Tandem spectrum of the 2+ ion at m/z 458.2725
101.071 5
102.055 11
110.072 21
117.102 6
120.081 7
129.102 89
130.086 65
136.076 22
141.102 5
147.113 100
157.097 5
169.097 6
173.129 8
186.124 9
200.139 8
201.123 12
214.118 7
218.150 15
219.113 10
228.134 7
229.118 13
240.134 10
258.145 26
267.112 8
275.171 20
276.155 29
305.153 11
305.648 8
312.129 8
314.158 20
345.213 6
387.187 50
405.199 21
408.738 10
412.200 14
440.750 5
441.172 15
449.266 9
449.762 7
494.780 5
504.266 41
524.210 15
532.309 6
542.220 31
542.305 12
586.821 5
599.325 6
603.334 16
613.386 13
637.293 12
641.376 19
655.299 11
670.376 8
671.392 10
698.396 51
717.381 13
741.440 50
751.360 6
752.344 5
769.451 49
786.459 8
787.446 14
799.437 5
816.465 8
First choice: VQRASVGAK
Assignment confidence: 99%
Molecular formula: C38H70N14O12
Backbone bonds with an ion: 7 of 8
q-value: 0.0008
Protein match: Splicing factor U2AF 65 kDa subunit (U2af2, P26369)
Species: Mus musculus
Cleavage: one end was not made by the enzyme
Order taken from the database: A4-S5
Peak labels: 147.113 is y1 | 129.102 is y1-H2O | 130.086 is y1-NH3 | 698.396 is b7 | 258.145 is y3-NH3 | 275.171 is y3 | 641.376 is b6 | 218.150 is y2 | 201.123 is y2-NH3 | 542.305 is b5 | 408.738 is y8^2 | 449.266 is precursor-H2O^2 | 200.139 is a2 | 816.465 is y8 | 228.134 is b2 | 449.762 is precursor-NH3^2 | 532.309 is y6 | 101.071 is imm(Q) | 799.437 is y8-NH3

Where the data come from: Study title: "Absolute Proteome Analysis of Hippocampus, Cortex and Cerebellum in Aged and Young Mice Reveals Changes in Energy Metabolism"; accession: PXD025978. The sample under study is from Mus musculus. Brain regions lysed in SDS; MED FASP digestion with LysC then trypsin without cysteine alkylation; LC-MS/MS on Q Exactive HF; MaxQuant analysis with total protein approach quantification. Experimental condition: strain: C57BL/10J; extract: SDS lysate, MED FASP LysC and trypsin digest. enzyme=trypsin. Instrument: Q Exactive HF (fragmentation by HCD).